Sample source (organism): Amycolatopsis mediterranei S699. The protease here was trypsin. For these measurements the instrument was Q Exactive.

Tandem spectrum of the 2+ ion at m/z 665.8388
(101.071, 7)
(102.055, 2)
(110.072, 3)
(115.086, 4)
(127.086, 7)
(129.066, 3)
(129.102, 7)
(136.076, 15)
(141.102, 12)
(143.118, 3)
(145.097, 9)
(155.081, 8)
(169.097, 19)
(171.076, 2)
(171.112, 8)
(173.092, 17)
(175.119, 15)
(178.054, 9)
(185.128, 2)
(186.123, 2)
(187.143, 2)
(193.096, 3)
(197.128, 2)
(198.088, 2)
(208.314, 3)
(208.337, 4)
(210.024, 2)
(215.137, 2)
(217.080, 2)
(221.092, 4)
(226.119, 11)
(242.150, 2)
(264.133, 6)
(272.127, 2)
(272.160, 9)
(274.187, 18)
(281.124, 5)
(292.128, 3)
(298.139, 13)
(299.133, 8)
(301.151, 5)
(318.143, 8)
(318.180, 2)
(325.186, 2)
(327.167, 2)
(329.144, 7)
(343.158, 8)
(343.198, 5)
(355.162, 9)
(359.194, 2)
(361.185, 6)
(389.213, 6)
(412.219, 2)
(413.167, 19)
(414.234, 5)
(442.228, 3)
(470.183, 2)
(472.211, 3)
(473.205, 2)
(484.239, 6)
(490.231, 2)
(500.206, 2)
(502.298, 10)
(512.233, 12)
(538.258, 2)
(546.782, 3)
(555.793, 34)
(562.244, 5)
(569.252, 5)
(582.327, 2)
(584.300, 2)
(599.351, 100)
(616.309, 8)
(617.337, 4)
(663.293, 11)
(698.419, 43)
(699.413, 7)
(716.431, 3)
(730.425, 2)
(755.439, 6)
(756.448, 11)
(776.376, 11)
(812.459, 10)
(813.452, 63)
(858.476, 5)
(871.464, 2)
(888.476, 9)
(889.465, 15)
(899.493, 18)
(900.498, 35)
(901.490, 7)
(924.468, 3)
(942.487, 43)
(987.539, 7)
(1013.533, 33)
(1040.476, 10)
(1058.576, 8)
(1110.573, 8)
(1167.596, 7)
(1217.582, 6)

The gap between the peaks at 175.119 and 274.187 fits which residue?
Observed difference: 99.068. Matching residue: valine (V). Residue mass: 99.068.

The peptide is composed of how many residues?
12 amino acid residues.

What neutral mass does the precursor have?
It comes to 1329.663 Da, via (m/z − 1.00728) × 2.

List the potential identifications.
YGPAEDVPVEVR (confidence 0.99)

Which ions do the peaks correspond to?
102.055 is imm E; 127.086 is int. GP-CO; 136.076 is imm Y; 141.102 is int. PA-CO; 155.081 is int. GP; 169.097 is int. PA; 175.119 is y1; 193.096 is a2; 197.128 is int. VP; 221.092 is b2; 226.119 is int. GPA; 274.187 is y2; 298.139 is int. PAE; 318.143 is b3; 355.162 is int. GPAE; 413.167 is int. PAED; 502.298 is y4; 512.233 is int. PAEDV; 546.782 is y10-H2O++; 555.793 is y10++; 582.327 is y5-NH3; 584.300 is y11++; 599.351 is y5; 698.419 is y6; 813.452 is y7; 942.487 is y8; 1013.533 is y9; 1110.573 is y10; 1167.596 is y11
Probably co-isolated: IGGDVLLTDENGK (2+, m/z 665.85): 171.112 is b2; 318.180 is y3; 442.228 is b5; 562.244 is y5; 663.293 is y6; 776.376 is y7; 889.465 is y8